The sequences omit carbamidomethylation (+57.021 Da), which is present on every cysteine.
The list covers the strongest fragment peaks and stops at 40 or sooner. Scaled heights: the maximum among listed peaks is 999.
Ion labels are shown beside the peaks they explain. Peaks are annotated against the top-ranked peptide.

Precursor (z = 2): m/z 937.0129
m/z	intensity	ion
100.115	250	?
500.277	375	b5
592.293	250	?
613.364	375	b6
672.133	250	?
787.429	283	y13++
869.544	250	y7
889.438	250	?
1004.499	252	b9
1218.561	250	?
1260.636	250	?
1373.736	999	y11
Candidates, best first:
1. (+28.03)-VGDTVIEFDLPLLEEK(+28.03), 0.40
2. none of these, 0.60

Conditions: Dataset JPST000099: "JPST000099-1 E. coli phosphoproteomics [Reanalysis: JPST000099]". Material from Escherichia coli was analysed. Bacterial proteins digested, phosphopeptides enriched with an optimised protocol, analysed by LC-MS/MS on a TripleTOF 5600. The sample: extract: phosphopeptide enrichment. Proteolysis: trypsin. Mass spectrometer used: TripleTOF 5600.